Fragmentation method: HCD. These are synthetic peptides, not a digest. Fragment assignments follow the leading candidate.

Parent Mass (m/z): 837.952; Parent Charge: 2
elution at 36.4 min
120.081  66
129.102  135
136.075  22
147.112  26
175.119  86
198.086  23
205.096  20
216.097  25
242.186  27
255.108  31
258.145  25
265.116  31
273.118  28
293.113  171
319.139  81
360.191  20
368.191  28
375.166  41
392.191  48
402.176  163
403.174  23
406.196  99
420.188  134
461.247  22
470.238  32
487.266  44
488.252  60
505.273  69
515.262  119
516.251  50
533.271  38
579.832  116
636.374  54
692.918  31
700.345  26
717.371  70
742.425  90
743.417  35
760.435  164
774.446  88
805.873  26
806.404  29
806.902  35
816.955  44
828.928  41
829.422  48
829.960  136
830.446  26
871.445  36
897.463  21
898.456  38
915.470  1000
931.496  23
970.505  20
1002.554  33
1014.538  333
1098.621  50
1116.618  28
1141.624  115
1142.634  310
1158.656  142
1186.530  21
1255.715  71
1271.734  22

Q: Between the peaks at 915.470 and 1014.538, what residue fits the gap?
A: Peak-to-peak difference 99.068; matches valine (V), residue mass 99.068.

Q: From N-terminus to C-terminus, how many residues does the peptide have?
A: Length: 15 residues.

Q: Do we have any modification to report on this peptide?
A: Yes, namely carbamidomethylation on C12.

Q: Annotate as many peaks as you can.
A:
y1 175.119
y6 717.371
y8 915.470
y9 1014.538
y10 1142.634
y11 1255.715
b2 205.096
b3 319.139
b4 420.188
b5 533.271
b7 760.435
y6-NH3 700.345
y8-H2O 897.463
b4-H2O 402.176
b5-H2O 515.262
b7-H2O 742.425
a4 392.191
a5 505.273
int(NT-H2O) 198.086
int(NT) 216.097
int(IK) 242.186
int(GNT-H2O) 255.108
int(GNT) 273.118
int(LC(cam)T) 375.166
immonium F 120.081

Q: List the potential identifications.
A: FGNTIKVPTPLC(cam)TAR
Estimated probability: 0.99
Other possibilities: none close

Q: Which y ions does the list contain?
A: y1, y6, y8, y9, y10 and y11.

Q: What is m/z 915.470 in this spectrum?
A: The ion observed at m/z 915.470 is y8. It represents the last 8 residues (PTPLCTAR), charge 1+.

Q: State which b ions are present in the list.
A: b2, b3, b4, b5 and b7.